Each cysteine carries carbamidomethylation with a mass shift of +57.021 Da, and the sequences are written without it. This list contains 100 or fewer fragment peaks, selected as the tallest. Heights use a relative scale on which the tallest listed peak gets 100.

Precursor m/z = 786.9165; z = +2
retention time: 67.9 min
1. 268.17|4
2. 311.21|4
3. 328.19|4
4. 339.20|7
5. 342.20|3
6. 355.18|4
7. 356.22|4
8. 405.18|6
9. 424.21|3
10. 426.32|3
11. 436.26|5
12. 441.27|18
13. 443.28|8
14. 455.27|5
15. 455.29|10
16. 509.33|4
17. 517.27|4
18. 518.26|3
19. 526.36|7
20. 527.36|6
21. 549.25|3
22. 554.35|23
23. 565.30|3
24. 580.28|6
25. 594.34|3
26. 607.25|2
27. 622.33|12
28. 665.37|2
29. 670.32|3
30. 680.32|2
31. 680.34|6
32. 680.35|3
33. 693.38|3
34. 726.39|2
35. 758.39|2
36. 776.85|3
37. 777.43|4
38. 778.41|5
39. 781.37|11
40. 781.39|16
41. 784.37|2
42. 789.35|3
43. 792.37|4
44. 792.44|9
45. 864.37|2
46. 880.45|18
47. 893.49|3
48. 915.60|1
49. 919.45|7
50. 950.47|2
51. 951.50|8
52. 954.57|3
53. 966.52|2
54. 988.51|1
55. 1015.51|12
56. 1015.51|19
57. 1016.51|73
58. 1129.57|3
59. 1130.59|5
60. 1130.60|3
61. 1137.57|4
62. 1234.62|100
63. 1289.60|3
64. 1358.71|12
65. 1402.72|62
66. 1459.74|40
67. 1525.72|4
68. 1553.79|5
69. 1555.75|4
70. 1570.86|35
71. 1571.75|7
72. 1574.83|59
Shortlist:
- IGPAPWAVTYGPSTR [confident]
Elemental formula: C73H109N19O20
Calculated monoisotopic mass: 1571.8096 Da
Error: +5.6 ppm
Stretches of unproven order: G11-R15
Peak assignments: {"y_5": 517.27, "y_6": 680.34, "y_7": 781.37, "y_8": 880.45, "y_9": 951.50, "y_10": 1137.57, "y_11": 1234.62, "y_13": 1402.72, "y_14": 1459.74, "b_3": 268.17, "b_4": 339.20, "b_5": 436.26, "b_6": 622.33, "b_7": 693.38, "b_8": 792.44, "b_9": 893.49, "a_4": 311.21, "a_6": 594.34, "a_7": 665.37, "parent-NH3++": 778.41, "int APW": 355.18, "int YGPS": 405.18}

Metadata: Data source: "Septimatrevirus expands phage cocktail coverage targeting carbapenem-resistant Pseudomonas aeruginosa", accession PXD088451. Protease: trypsin. Instrument: timsTOF HT.